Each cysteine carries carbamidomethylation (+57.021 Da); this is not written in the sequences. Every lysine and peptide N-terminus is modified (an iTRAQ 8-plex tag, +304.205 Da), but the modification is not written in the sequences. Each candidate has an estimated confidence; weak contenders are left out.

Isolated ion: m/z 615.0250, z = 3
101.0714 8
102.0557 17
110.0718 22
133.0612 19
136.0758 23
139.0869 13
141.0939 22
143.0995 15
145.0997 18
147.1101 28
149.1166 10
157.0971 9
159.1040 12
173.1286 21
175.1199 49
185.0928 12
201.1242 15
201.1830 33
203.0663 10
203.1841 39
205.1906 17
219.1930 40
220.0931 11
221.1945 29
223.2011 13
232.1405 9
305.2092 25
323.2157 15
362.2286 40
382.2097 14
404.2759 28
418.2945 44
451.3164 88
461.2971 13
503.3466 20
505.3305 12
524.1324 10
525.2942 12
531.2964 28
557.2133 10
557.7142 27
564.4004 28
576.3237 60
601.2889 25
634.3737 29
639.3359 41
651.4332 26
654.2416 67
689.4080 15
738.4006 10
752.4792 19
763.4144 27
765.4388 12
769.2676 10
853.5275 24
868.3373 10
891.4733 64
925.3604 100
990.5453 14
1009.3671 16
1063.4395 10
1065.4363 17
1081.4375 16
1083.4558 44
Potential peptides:
* LSEEQVTTSLK: firm, 99%
Elemental formula: C66[13C]14H139N19[15N]2O27 | Explained intensity: 25% | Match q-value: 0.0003 | Protein: Coiled-coil-helix-coiled-coil-helix domain-containing protein 3, mitochondrial (C7M84_023827, A0A423U2T0) | Observed mass: 1842.053 Da
Explained peaks:
451.3164,y1
564.4004,y2
651.4332,y3
752.4792,y4
853.5275,y5
418.2945,b1
505.3305,b2
634.3737,b3
763.4144,b4
891.4733,b5
990.5453,b6
101.0714,imm. Q
102.0557,imm. E

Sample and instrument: Species: Penaeus vannamei. Conditions of this sample: material: hepatopancreas; treatment: white spot syndrome virus infection; time: 12 h post infection. Peptides were produced with trypsin as the protease. For these measurements the instrument was Q Exactive HF.